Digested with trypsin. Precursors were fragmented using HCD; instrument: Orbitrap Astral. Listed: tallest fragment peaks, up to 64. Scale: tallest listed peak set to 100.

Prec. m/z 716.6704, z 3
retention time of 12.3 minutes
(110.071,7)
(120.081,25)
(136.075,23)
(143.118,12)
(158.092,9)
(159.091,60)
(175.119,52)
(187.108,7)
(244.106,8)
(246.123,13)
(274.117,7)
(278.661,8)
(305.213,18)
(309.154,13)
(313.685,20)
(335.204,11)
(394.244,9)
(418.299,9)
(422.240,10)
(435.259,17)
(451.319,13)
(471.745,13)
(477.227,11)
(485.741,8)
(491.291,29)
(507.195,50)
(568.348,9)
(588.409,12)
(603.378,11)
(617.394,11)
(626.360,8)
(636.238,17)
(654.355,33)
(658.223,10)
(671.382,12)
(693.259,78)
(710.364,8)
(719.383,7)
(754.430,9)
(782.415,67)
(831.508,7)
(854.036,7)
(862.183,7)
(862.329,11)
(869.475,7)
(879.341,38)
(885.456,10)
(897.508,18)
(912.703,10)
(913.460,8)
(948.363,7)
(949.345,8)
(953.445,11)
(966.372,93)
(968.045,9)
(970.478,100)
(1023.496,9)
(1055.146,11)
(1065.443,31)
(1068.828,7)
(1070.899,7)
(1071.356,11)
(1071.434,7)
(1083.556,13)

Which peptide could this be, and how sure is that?
(tmtpro)-WYQMGIVSWGEGC(cam)DR (99%)

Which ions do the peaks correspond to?
136.075 [immonium Y]; 158.092 [y1-NH3]; 159.091 [immonium W]; 175.119 [y1]; 187.108 [int(VS)]; 244.106 [int(WG)]; 246.123 [int(SW-CO)]; 274.117 [int(SW)]; 305.213 [intact tag]; 491.291 [b1]; 507.195 [y4]; 626.360 [a2]; 636.238 [y5]; 654.355 [b2]; 693.259 [y6]; 754.430 [a3]; 782.415 [b3]; 879.341 [y7]; 885.456 [a4]; 913.460 [b4]; 948.363 [y8-H2O]; 949.345 [y8-NH3]; 953.445 [b5-NH3]; 966.372 [y8]; 970.478 [b5]; 1065.443 [y9]; 1083.556 [b6]